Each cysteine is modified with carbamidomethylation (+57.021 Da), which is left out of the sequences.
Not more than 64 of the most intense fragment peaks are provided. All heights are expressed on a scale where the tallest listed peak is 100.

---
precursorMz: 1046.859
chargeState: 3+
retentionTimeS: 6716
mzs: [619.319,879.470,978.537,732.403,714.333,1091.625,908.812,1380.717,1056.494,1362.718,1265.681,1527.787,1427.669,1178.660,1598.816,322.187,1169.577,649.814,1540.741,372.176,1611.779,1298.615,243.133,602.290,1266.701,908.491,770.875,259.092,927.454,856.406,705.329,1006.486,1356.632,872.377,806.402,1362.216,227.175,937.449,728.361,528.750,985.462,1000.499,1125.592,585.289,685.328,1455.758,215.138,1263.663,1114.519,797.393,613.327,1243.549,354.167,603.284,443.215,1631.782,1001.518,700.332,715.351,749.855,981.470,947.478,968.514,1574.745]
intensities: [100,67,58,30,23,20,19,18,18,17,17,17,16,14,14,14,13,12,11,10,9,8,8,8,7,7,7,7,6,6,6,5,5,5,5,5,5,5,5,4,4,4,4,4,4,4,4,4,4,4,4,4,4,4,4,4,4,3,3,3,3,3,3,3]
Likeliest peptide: AIGN[Deamidated]KGADQAELEEIAFDSSLVFIPAEFR
Probability correct: 98%
Share of listed intensity explained: 83%
Backbone bonds with an ion: 19 of 28
Taxon: Homo sapiens
Precursor neutral mass: 3137.555 Da
Stretches of unproven order: A1-A7, P25-E27, F28-R29
Peak labels: 215.138 -> int(EL-CO), 243.133 -> int(EL), 259.092 -> int(EE), 322.187 -> y2, 354.167 -> int(ELE-H2O), 372.176 -> int(ELE), 443.215 -> int(AELE), 528.750 -> b11^2+, 585.289 -> b12^2+, 602.290 -> y5-NH3, 613.327 -> b7, 619.319 -> y5, 649.814 -> b13^2+, 705.329 -> b14-H2O^2+, 714.333 -> b14^2+, 728.361 -> b8, 732.403 -> y6, 770.875 -> b15^2+, 797.393 -> b16-H2O^2+, 806.402 -> b16^2+, 856.406 -> b9, 879.470 -> y7, 927.454 -> b10, 937.449 -> b18^2+, 978.537 -> y8, 1056.494 -> b11, 1091.625 -> y9, 1169.577 -> b12, 1178.660 -> y10, 1265.681 -> y11, 1298.615 -> b13, 1362.718 -> y12-H2O, 1380.717 -> y12, 1427.669 -> b14, 1527.787 -> y13, 1540.741 -> b15, 1598.816 -> y14, 1611.779 -> b16

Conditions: Sample source (organism): Homo sapiens. Conditions of this sample: material: lung tissue; clinical group: adjacent non-malignant lung tissue; method: nanoLC-MS/MS, Q Exactive Plus, data-dependent, label-free. Method used for fragmentation: HCD.